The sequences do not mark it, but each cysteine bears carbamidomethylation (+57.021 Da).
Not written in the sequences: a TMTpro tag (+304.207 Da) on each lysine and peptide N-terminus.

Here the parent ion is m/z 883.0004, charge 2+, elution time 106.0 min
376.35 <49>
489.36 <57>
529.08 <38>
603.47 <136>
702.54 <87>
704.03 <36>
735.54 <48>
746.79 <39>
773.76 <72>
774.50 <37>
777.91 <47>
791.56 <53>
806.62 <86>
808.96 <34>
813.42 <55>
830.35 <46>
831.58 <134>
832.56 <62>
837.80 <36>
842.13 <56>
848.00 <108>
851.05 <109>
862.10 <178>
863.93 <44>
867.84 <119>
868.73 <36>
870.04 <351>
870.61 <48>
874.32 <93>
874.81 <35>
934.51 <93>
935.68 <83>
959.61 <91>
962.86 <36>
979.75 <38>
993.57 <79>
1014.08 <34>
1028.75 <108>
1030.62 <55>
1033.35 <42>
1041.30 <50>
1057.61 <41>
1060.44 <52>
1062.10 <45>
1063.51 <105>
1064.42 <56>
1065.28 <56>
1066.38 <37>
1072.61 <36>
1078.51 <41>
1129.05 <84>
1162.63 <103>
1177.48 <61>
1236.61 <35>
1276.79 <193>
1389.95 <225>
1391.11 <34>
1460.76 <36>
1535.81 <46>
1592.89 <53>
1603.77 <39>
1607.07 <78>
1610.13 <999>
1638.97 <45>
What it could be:
* AINVEQAFQTIAR (99%)
PTMs: only the fixed ones
Elemental formula: C72[13C]7H130N20[15N]2O23
Calculated monoisotopic mass: 1763.9855 Da
Precursor mass error: +0.4 ppm
Taxon: Mus musculus
Precursor neutral mass: 1763.986 Da
Order taken from the database: F8-R13
Interpreted peaks: 376.35 [b1], 489.36 [b2], 603.47 [b3], 702.54 [b4], 735.54 [y6], 806.62 [y7], 813.42 [b5-H2O], 831.58 [b5], 832.56 [b5+i], 874.32 [p-H2O^2], 934.51 [y8], 959.61 [b6], 1030.62 [b7], 1063.51 [y9], 1064.42 [y9+i], 1162.63 [y10], 1276.79 [y11], 1389.95 [y12], 1391.11 [y12+i]

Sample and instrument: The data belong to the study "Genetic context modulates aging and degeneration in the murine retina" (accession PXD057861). This sample is of Mus musculus origin. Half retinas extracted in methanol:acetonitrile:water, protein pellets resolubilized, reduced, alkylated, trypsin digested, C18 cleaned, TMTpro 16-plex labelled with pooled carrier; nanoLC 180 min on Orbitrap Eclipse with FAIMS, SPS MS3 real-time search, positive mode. Recorded for this sample: material: retina; mixed conditions: nine mouse strains at 4, 12 and 18 months, both sexes, plus pooled carrier channel. Digested with trypsin. MS instrument: Orbitrap Eclipse | fragmentation: CID. The fragment scans are low resolution (about ±0.5 m/z).